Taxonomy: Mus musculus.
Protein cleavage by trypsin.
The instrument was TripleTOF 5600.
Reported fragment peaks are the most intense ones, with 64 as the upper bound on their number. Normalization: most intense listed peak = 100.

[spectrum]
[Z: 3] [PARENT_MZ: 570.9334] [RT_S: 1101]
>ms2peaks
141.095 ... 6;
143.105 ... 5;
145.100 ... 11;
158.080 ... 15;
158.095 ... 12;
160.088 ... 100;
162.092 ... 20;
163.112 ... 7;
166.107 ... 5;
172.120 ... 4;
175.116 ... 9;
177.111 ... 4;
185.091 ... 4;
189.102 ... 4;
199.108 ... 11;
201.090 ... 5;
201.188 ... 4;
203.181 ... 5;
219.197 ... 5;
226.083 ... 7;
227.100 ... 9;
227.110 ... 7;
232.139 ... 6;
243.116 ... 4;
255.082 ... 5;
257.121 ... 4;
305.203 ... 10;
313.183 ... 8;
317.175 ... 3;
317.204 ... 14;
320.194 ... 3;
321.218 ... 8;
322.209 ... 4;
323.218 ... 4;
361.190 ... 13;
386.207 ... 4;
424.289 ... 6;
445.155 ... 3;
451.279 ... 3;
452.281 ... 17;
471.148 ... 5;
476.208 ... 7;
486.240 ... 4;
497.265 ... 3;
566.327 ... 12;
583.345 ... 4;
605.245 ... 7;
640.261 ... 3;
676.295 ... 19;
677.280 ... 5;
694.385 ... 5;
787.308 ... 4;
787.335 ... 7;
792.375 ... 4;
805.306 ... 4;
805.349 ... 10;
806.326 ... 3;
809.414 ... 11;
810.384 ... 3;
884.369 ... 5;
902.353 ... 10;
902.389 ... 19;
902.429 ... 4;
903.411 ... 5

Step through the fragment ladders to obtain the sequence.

Precursor m/z 570.9334 at 3+ works out to 1709.778 Da neutral mass.

y ions, from the C-terminus, starting at water plus a proton (19.018):
y1 175.116: +156.098 = R
y2 232.139: +57.023 = G
y3 361.190: +129.051 = E
y4 476.208: +115.018 = D
y5 605.245: +129.037 = E
y6 676.295: +71.050 = A
y8 902.389: +226.094 = a mass that would fit E + P
From the last y ion to the whole peptide (MH+): 808.40 = an open gap

From a start of one proton (1.007), the b ions read from the N-terminal end:
b1 452.281: +451.274 = F with the terminal +304.21
b2 566.327: +114.046 = N
b3 694.385: +128.058 = Q
b4 809.414: +115.029 = D

So far the sequence reads (itraq8)-FNQD<226.094>AEDEGR, with masses in place of the unread parts.

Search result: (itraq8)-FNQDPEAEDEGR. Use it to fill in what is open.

PE weighs 226.095, for the gap of 226.094.
Its calculated mass is 1709.780 Da, and the precursor gives 1709.778.

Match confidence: 0.99
Fragment annotation:
158.095: y1-17
175.116: y1
232.139: y2
361.190: y3
424.289: a1
445.155: internal-EAED
452.281: b1
476.208: y4
566.327: b2
605.245: y5
676.295: y6
694.385: b3
787.335: y7-18
792.375: b4-17
809.414: b4
884.369: y8-18
902.389: y8